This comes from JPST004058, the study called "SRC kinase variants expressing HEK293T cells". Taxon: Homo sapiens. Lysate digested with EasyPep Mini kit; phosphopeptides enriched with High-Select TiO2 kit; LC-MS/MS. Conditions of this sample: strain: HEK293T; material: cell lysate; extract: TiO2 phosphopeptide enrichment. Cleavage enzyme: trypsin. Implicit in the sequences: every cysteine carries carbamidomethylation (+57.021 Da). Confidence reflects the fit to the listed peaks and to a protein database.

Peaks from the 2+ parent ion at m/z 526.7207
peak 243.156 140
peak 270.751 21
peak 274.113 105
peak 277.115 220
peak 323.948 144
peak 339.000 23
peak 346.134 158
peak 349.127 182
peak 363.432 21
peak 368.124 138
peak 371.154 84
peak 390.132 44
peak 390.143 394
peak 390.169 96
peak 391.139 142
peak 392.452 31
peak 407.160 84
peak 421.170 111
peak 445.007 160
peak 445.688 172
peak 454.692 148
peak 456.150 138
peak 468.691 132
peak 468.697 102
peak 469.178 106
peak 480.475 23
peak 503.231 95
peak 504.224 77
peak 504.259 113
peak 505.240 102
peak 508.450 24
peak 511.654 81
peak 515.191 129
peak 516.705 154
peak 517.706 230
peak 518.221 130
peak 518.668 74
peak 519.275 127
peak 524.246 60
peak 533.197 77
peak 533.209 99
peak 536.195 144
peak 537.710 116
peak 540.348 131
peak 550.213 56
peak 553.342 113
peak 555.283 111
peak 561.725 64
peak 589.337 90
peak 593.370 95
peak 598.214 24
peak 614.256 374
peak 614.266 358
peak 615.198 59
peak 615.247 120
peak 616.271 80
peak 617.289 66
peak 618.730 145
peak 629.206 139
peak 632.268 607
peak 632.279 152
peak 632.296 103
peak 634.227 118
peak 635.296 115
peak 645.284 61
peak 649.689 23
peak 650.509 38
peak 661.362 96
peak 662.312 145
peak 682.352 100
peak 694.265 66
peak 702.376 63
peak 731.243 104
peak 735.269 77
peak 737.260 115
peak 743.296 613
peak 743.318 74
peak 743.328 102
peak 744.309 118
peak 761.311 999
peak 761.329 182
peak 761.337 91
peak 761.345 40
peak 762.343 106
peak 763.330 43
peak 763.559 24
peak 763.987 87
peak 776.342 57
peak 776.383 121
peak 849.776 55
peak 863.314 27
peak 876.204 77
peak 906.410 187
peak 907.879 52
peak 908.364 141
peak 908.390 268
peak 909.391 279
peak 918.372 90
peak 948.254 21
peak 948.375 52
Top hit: GSFEEIY(+79.97)K
P(correct): 99%
Could also be: none in contention
PTMs: phosphorylation on Y7
Monoisotopic mass: 1051.4263 Da
From protein: Ras-related protein R-Ras2 (RRAS2, P62070)
Organism: Homo sapiens
Measured neutral mass: 1051.427 Da
Order not fixed by the main ion series: G1-S2, Y7-K8
Peak annotations:
m/z 390.143: y2
m/z 421.170: b4
m/z 445.688: y6-H2O++
m/z 454.692: y6++
m/z 503.231: y3
m/z 517.706: precursor-H2O++
m/z 550.213: b5
m/z 614.256: y4-H2O
m/z 615.247: y4-NH3
m/z 632.268: y4
m/z 645.284: b6-H2O
m/z 743.296: y5-H2O
m/z 761.311: y5
m/z 908.390: y6
m/z 909.391: y6 isotope